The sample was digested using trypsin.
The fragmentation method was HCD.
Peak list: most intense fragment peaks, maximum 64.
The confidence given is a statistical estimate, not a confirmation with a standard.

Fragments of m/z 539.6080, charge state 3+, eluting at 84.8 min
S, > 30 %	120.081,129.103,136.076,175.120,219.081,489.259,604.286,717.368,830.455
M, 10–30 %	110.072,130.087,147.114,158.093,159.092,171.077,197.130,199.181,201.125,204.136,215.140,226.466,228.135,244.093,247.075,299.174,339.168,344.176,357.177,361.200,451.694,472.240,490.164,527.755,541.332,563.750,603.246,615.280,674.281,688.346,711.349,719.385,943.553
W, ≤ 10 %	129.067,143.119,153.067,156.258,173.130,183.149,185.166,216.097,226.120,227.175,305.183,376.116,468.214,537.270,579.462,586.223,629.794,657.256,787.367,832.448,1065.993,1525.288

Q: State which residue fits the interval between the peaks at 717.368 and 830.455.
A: The observed gap, 113.087, agrees with the residue mass of leucine or isoleucine (L/I), 113.084.

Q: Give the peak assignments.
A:
175.120,y1 +R
361.200,y2 +W
489.259,y3 +Q
604.286,y4 +D
717.368,y5 +L
830.455,y6 +L
247.075,b2 +DM
376.116,b3 +E
490.164,b4 +N
603.246,b5 +L
674.281,b6 +A
787.367,b7 +I
158.093,y1-NH3
344.176,y2-NH3
586.223,b5-NH3
657.256,b6-NH3
219.081,a2
199.181,IL-CO internal
216.097,EN-CO internal
227.175,IL internal
228.135,NL internal
244.093,EN internal
299.174,NLA internal
339.168,ENL-H2O internal
357.177,ENL internal
159.092,W immonium

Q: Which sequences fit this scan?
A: {"DMENLAILLDQWR": "very strong"}

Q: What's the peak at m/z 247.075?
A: The peak at m/z 247.075 comes from b2, that is, the first 2 residues (DM), charge 1+.

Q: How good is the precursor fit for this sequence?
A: m/z calculated: 539.6082. Resulting error: -0.4 ppm.

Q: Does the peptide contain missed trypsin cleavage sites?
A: No missed cleavages.